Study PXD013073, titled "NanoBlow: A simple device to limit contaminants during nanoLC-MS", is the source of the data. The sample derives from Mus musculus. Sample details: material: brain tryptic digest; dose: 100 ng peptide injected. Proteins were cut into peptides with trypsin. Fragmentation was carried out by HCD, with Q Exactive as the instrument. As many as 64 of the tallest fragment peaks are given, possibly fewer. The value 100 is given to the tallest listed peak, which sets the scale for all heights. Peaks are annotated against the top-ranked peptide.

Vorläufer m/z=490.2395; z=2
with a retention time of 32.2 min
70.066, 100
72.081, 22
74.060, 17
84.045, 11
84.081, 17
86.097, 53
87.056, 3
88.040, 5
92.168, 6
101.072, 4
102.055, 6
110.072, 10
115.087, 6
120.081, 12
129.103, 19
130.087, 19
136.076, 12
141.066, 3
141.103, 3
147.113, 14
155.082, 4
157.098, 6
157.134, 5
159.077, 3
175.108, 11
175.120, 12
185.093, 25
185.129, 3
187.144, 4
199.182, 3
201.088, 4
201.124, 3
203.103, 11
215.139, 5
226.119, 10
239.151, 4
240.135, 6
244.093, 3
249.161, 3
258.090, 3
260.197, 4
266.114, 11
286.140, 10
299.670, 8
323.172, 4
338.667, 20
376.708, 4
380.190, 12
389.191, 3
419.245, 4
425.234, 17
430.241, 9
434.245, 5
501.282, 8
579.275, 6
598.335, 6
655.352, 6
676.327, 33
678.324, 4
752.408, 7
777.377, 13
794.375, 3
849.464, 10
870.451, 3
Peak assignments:
- y1, 175.120
- y3, 419.245
- y4, 579.275
- y5, 676.327
- y5++, 338.667
- y6, 777.377
- y6++, 389.191
- b2, 203.103
- y6-H2O++, 380.190
- b2-H2O, 185.093
- b3-H2O, 286.140
- a1, 74.060
- a2, 175.108
- PC(cam) internal, 258.090
- immonium P, 70.066
- immonium L/I, 86.097
Peptide: TTTPC(cam)MLR
Match probability: 99%
Next best: nothing close
Chemical formula: C39H70N12O13S2; Theoretical neutral mass: 978.4627 Da; Explained intensity: 49%; Taxon: Mus musculus; Neutral mass: 978.464 Da; Termini: one end was not made by the enzyme; Stretches of unproven order: M6-L7